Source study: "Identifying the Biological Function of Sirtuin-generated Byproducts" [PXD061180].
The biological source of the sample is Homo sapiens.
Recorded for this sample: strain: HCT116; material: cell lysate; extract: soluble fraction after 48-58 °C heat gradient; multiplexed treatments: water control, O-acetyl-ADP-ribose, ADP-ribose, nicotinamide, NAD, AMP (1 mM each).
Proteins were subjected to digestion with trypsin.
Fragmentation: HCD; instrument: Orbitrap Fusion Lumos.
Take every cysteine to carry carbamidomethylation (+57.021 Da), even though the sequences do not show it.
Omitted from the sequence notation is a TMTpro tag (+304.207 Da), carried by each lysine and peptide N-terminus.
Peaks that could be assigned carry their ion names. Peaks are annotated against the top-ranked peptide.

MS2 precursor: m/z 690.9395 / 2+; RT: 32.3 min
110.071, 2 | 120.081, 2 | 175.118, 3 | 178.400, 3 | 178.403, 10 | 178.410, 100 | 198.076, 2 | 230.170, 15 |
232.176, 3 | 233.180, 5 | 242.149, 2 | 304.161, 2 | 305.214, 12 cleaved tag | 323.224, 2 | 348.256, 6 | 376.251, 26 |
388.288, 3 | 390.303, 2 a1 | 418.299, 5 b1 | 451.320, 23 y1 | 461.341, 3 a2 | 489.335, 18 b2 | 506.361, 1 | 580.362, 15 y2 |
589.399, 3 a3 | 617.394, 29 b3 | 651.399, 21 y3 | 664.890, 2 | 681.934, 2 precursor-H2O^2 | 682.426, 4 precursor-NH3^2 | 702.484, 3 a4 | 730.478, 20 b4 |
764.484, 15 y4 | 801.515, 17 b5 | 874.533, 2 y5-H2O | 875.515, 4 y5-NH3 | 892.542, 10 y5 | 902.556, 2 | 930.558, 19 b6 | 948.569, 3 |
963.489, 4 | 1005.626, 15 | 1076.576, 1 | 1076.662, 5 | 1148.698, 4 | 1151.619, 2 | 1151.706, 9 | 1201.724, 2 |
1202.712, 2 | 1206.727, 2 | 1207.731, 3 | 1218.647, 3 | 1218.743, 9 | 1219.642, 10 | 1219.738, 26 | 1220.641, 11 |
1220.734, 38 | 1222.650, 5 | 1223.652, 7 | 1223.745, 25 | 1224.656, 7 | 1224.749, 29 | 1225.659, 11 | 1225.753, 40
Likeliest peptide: LAQLAEK
Probability correct: 99%
Other possibilities: none close
Molecular formula: C50[13C]14H111N11[15N]4O17
Calculated mass: 1379.8633 Da
Cleavages seen: 6 of 6
Protein's organism: Homo sapiens
Precursor neutral mass: 1379.864 Da